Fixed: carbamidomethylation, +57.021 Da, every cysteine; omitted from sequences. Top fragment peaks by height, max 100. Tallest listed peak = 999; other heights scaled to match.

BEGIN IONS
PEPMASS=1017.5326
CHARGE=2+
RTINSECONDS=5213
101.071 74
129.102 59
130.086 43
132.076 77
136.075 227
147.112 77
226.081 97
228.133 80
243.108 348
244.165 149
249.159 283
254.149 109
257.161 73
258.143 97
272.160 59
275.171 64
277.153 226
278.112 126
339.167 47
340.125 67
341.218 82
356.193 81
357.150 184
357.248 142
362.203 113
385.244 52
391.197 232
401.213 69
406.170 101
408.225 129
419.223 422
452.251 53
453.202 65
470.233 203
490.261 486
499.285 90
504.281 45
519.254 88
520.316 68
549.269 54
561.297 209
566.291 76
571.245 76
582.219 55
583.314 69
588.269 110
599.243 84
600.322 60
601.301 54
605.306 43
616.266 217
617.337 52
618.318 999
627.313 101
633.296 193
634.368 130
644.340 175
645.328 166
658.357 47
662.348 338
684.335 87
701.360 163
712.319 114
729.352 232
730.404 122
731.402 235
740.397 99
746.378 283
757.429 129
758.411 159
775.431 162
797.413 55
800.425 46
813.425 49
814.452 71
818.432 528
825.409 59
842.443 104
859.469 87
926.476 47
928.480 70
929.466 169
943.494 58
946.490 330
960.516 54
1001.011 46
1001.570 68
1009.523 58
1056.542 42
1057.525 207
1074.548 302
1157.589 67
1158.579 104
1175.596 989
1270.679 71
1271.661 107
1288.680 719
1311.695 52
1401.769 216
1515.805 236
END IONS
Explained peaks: y7 618.32, y12 1175.60, y13 1288.68, y9 818.43, y5 490.26, y4 419.22, int NQ 243.11, y10 946.49, y11 1074.55, b6 746.38, a2 249.16, y15 1515.81, y8 731.40, b3 391.20, b6-NH3 729.35, imm(Y) 136.08, b2 277.15, b5-NH3 616.27, y14 1401.77, y6 561.30, y11-NH3 1057.53, int NQNL 470.23, b5 633.30, int NQN 357.15, y10-NH3 929.47, y15++ 758.41, int YN 278.11, y3 362.20, y13-NH3 1271.66, b7-NH3 842.44, y12-NH3 1158.58, int YNQ 406.17, y2-NH3 258.14, b4 519.25, b7 859.47, int NLL 341.22, int QNL 356.19, int NL 228.13, y1 147.11, imm(Q) 101.07, y2-H2O 257.16, y13-H2O 1270.68, y10-H2O 928.48, y4-H2O 401.21, y12-H2O 1157.59, y2 275.17, y1-H2O 129.10, b8 960.52, y16-H2O++ 813.43, y9-H2O 800.43, y1-NH3 130.09, a5 605.31, y11-H2O 1056.54
Suggested sequence: LYNQNLLTQQSIGAAGSQK (0.99)
Precursor mass error: -1.7 ppm
Organism: Homo sapiens
Measured neutral mass: 2033.051 Da

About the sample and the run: Sample species: Homo sapiens. Fragmentation mode: HCD.